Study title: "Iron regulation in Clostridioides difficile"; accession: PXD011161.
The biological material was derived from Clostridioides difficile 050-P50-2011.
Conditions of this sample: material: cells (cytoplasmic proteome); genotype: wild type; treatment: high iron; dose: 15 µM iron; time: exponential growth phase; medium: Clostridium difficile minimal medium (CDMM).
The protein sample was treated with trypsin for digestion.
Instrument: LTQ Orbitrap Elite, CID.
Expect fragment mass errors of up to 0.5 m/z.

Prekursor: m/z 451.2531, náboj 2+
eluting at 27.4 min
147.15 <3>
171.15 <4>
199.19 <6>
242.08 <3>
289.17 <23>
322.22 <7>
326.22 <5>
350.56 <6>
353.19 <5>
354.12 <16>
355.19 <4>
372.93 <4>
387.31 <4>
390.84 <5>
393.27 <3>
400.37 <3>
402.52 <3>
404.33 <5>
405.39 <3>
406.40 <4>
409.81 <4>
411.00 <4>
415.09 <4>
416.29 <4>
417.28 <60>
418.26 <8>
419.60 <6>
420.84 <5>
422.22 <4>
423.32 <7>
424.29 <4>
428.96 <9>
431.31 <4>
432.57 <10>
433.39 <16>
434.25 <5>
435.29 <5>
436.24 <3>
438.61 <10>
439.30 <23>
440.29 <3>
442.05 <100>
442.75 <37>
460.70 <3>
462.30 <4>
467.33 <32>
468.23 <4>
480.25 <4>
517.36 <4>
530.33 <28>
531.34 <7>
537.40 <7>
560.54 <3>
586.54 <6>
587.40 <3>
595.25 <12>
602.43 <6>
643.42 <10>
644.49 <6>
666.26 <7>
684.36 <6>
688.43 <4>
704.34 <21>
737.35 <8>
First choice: EEIIQAAK (confidence 99%)
Explained intensity: 51%; Cleavages seen: 6 of 7; Observed mass: 900.492 Da; Residues the ladder does not order: none
Fragment annotation:
147.15 → y1
289.17 → y3
354.12 → b3-H2O
355.19 → b3-H2O M+1
417.28 → y4
418.26 → y4 M+1
442.05 → p-H2O 2+
467.33 → b4-H2O
468.23 → b4-H2O M+1
530.33 → y5
531.34 → y5 M+1
595.25 → b5-H2O
643.42 → y6
666.26 → b6-H2O
684.36 → b6
737.35 → b7-H2O